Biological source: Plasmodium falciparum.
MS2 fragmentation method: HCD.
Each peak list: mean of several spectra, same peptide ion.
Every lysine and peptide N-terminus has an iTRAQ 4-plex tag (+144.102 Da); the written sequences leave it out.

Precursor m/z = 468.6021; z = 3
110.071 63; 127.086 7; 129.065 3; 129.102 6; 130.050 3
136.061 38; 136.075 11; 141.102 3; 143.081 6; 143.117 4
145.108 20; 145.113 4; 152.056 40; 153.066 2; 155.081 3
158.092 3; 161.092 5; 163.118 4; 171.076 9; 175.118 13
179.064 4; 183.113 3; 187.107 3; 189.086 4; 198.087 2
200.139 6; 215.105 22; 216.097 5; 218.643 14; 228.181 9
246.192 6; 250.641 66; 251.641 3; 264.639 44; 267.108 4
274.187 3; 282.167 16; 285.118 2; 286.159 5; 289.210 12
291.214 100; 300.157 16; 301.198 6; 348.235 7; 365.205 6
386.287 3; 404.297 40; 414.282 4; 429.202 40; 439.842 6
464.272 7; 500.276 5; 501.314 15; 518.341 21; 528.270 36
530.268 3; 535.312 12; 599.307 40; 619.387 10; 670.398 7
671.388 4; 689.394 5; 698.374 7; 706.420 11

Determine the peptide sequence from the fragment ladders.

The precursor has m/z 468.6021 and charge 3+, which gives a neutral mass of 1402.784 Da.

Starting from water plus a proton (19.018), the y series reads from the C-terminus:
y1 291.214: +272.196 = K(+144.10)
y2 404.297: +113.083 = L/I
y3 518.341: +114.044 = N
y4 619.387: +101.046 = T
y5 706.420: +87.033 = S
How far from the last y ion to MH+? 697.37 = an unread stretch

b ladder, starting at 1.007 for a proton, read from the N-terminus:
b1 282.167: +281.160 = H with the terminal +144.10
b2 429.202: +147.035 = M(+15.99)
b3 528.270: +99.068 = V
b4 599.307: +71.037 = A
b5 698.374: +99.067 = V

The matched peptide reads HM(ox)VAVSTNLK and has a calculated mass of 1402.785 Da. The ladders do not distinguish L from I.

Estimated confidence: secure
Identified fragments:
mz,ion
291.214,y1
404.297,y2
518.341,y3
619.387,y4
706.420,y5
282.167,b1
429.202,b2
215.105,b2²⁺
528.270,b3
264.639,b3²⁺
599.307,b4
300.157,b4²⁺
698.374,b5
274.187,y1-NH3
386.287,y2-H2O
501.314,y3-NH3
689.394,y5-NH3
365.205,b2-CH4SO
464.272,b3-CH4SO
535.312,b4-CH4SO
500.276,a3
161.092,int. ST-CO
171.076,int. ST-H2O
187.107,int. VS
189.086,int. ST
198.087,int. TN-H2O
216.097,int. TN
110.071,immonium H
145.108,intact tag